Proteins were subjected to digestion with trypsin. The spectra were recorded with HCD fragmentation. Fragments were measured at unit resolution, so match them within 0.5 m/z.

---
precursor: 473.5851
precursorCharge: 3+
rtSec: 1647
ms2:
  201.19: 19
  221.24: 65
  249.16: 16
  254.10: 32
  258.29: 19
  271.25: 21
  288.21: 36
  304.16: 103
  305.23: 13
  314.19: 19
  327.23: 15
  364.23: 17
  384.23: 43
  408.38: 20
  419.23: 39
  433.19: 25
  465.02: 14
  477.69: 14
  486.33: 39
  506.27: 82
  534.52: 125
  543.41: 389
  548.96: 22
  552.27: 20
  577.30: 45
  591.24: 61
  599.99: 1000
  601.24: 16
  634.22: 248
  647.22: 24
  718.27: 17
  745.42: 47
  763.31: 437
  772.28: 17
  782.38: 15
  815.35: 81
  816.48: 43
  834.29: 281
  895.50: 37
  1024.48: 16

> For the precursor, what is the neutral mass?
Evaluating 3 × (m/z − 1.00728) gives 1417.733 Da.

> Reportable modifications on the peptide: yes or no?
No reportable modification.

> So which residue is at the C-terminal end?
Arginine, i.e. R.

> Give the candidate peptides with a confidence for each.
GYLNRPALTEER - 99%

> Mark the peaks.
{"b2": 221.24, "y2": 304.16, "y7++": 408.38, "y3": 433.19, "y8++": 486.33, "y9-H2O++ or y4": 534.52, "y9++": 543.41, "y10++": 599.99, "y5": 647.22, "y7": 815.35, "y7 iso1": 816.48}

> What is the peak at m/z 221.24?
m/z 221.24 represents b2, namely the first 2 residues (GY), charge 1+.

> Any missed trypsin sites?
No site was missed.